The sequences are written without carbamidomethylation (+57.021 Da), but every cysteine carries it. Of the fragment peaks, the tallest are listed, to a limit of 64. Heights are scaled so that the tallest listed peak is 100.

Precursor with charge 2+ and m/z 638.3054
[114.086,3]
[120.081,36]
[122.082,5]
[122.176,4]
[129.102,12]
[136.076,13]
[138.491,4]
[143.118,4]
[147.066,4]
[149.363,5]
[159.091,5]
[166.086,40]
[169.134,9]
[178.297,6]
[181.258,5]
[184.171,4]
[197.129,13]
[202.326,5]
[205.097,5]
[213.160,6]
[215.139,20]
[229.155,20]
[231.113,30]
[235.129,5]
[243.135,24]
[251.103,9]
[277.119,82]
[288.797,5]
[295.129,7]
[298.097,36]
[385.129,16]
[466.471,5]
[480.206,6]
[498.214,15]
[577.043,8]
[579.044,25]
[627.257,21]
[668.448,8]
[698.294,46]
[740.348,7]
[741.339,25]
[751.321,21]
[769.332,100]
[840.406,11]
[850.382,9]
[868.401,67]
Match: CHSLEAAVIEF
Chance of being right: 99%
Alternatives: none found
Chemical formula: C56H86N14O18S
Calculated monoisotopic mass: 1274.5965 Da
Precursor error: -0.2 ppm
Bonds covered: 9 of 10
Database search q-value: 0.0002
Protein match: DUF38 domain-containing protein (fbxa-72, A0A0K3ARZ7)
Precursor neutral mass: 1274.596 Da
Residues whose order the peaks leave open: C1-H2
Peak assignments: 769.332 is b7; 277.119 is y2-H2O; 868.401 is b8; 698.294 is b6; 166.086 is y1; 298.097 is b2; 120.081 is imm. F; 741.339 is a7; 243.135 is internal-LE; 751.321 is b7-H2O; 627.257 is b5; 215.139 is internal-LE-CO; 385.129 is b3; 498.214 is b4; 840.406 is a8; 850.382 is b8-H2O; 295.129 is y2; 480.206 is b4-H2O; 213.160 is internal-VI

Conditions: The sample material stems from Caenorhabditis elegans. Recorded for this sample: strain: syp-4::ha(ie29); gfp::cosa-1(meIs8); genotype: HA-tagged SYP-4, GFP-tagged COSA-1; material: meiotic nuclei from germline; time: young adult (48 hours after L1); medium: peptone-enriched nematode growth medium with E. coli OP50; treatment: bait: anti-HA antibody (SYP-4::HA); extract: anti-HA immunoprecipitation, in-gel digestion. Enzyme used for proteolysis: chymotrypsin.